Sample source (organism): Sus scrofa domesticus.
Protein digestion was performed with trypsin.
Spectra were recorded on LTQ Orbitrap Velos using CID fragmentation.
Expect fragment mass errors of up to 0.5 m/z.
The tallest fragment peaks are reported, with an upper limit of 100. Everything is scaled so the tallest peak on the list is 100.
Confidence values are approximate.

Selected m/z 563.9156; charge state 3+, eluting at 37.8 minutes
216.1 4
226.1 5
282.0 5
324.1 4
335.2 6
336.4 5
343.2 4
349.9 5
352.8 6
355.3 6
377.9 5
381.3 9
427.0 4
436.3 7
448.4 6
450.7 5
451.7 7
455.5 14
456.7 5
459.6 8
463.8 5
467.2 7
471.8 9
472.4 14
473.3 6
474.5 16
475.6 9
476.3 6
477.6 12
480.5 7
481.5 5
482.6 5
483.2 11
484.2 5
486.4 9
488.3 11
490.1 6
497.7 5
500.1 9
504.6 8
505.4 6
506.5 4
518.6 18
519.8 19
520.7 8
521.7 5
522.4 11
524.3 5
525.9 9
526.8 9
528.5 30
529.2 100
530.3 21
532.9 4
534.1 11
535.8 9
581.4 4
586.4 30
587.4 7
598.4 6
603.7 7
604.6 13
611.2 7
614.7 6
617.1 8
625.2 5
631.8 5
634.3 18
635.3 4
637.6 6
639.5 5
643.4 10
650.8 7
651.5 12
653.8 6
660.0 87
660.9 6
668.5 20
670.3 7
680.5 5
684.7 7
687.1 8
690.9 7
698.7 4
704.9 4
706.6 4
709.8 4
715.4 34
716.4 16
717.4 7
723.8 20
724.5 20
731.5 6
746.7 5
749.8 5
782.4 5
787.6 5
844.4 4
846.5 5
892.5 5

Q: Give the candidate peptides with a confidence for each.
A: NEKFDFGHWGHC[+57.0215]R, very strong, 99%

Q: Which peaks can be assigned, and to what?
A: 529.2 y4, 660.0 y10^2, 715.4 y5, 528.5 y8^2, 586.4 y9^2, 530.3 y4 M+1, 723.8 y11^2, 634.3 b5, 716.4 y5 M+1, 472.4 y3, 455.5 y7^2, 483.2 y11^3, 488.3 b8^2, 335.2 y2, 473.3 y3 M+1, 635.3 b5 M+1

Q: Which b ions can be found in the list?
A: b5 and b8.